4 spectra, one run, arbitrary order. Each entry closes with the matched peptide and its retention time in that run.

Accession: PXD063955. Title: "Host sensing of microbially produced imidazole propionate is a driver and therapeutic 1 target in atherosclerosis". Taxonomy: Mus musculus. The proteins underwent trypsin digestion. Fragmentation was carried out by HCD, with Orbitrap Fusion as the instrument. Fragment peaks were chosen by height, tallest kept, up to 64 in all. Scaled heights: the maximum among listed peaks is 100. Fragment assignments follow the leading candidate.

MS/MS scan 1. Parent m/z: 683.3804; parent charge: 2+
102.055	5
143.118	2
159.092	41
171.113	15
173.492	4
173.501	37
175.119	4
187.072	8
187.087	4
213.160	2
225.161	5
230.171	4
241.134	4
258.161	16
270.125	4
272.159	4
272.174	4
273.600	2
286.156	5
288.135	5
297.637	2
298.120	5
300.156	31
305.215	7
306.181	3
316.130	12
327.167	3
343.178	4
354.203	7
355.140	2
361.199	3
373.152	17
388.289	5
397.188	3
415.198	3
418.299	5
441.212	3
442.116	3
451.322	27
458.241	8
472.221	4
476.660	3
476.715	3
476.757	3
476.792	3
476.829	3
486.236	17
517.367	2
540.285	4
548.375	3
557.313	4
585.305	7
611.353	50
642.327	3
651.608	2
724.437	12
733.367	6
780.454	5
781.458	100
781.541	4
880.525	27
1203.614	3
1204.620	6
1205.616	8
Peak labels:
* 451.322 = y1 +K(+304.21)
* 611.353 = y2 +C(+57.02)
* 724.437 = y3 +L
* 781.458 = y4 +G
* 880.525 = y5 +V
* 171.113 = b2 +LG
* 300.156 = b3 +E
* 486.236 = b4 +W
* 585.305 = b5 +V
* 642.327 = b6 +G
* 143.118 = a2
* 272.159 = a3
* 458.241 = a4
* 557.313 = a5
* 187.072 = int. GE
* 258.161 = int. WV-CO
* 286.156 = int. WV
* 288.135 = int. EW-CO
* 298.120 = int. EW-H2O
* 316.130 = int. EW
* 343.178 = int. WVG
* 355.140 = int. GEW-H2O
* 373.152 = int. GEW
* 397.188 = int. EWV-H2O
* 415.198 = int. EWV
* 472.221 = int. GEWV
* 102.055 = imm(E)
* 159.092 = imm(W)
* 305.215 = cleaved tag
Sequences that fit:
1. LGEWVGLC(+57.02)K(+304.21): 0.99
Elution time: 159.8 minutes

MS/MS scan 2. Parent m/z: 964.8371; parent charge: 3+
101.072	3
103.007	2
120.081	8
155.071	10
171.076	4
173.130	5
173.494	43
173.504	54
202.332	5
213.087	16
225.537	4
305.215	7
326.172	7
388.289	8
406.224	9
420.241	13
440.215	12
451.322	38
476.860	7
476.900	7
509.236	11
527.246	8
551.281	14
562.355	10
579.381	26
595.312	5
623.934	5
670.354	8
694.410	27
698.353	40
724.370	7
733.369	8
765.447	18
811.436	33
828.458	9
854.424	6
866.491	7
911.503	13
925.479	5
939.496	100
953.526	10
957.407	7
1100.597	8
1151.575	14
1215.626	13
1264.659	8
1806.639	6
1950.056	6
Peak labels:
* 451.322 = y1 +K(+304.21)
* 579.381 = y2 +Q
* 694.410 = y3 +N(+0.98)
* 765.447 = y4 +A
* 866.491 = y5 +T
* 953.526 = y6 +S
* 1100.597 = y7 +F
* 1215.626 = y8 +D
* 420.241 = b1 +(+304.21)-D
* 551.281 = b2 +M
* 698.353 = b3 +F
* 811.436 = b4 +L
* 939.496 = b5 +Q
* 1151.575 = b7 +PD
* 1264.659 = b8 +L
* 562.355 = y2-NH3
* 670.354 = a3
* 911.503 = a5
* 213.087 = int. PD
* 326.172 = int. PDL
* 440.215 = int. PDLN
* 527.246 = int. PDLNS
* 101.072 = imm(Q)
* 120.081 = imm(F)
* 305.215 = cleaved tag
Sequences that fit:
1. (+304.21)-DMFLQPDLNSLVDFSTAN(+0.98)QK(+304.21): 0.99
Elution time: 332.4 minutes

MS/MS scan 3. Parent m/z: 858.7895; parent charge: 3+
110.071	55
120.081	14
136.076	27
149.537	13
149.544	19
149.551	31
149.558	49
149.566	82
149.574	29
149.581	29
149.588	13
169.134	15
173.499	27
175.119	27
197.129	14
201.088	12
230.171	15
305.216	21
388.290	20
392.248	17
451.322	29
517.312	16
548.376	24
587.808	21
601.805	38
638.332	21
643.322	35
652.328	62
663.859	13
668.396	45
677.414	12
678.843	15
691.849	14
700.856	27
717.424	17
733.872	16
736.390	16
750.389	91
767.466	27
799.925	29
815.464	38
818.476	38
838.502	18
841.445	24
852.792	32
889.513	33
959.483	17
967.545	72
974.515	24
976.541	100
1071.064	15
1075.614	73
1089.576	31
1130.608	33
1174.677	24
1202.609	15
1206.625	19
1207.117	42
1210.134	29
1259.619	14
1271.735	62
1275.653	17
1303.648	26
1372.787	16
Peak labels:
* 175.119 = y1 +R
* 517.312 = y5
* 717.424 = y7 +TV
* 818.476 = y8 +T
* 889.513 = y9 +A
* 976.541 = y10 +S
* 1075.614 = y11 +V
* 1174.677 = y12 +V
* 1271.735 = y13 +P
* 1372.787 = y14 +T
* 1071.064 = y21^2+
* 1202.609 = b8
* 601.805 = b8^2+
* 1303.648 = b9 +T
* 652.328 = b9^2+
* 700.856 = b10^2+ +P
* 750.389 = b11^2+ +V
* 799.925 = b12^2+ +V
* 959.483 = b6-NH3
* 643.322 = b9-H2O^2+
* 691.849 = b10-H2O^2+
* 1275.653 = a9
* 852.792 = prec-H2O^3+
* 169.134 = int. PV-CO
* 197.129 = int. PV
* 305.216 = cleaved tag
Sequences that fit:
1. (+304.21)-EREEGAPETPVVSATTVGTLAR: 0.90
Elution time: 128.4 minutes

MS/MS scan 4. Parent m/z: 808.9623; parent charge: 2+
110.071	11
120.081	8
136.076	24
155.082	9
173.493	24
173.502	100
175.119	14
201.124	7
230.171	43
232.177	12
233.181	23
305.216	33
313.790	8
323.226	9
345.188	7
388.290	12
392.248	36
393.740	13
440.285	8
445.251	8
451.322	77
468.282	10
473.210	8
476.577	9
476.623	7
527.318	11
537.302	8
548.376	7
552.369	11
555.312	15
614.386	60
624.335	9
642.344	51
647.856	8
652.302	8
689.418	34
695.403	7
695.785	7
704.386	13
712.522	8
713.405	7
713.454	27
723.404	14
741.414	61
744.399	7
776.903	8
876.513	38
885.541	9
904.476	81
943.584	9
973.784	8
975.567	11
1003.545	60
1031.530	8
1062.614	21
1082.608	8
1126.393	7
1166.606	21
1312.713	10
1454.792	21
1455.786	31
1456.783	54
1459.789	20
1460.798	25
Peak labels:
* 451.322 = y1 +K(+304.21)
* 614.386 = y2 +Y
* 713.454 = y3 +V
* 876.513 = y4 +Y
* 1062.614 = y6 +SV
* 392.248 = b1 +(+304.21)-S
* 555.312 = b2 +Y
* 642.344 = b3 +S
* 741.414 = b4 +V
* 904.476 = b5 +Y
* 1003.545 = b6 +V
* 1166.606 = b7 +Y
* 537.302 = b2-H2O
* 624.335 = b3-H2O
* 723.404 = b4-H2O
* 527.318 = a2
* 136.076 = imm(Y)
* 305.216 = cleaved tag
Sequences that fit:
1. (+304.21)-SYSVYVYK(+304.21): 0.99
Elution time: 144.5 minutes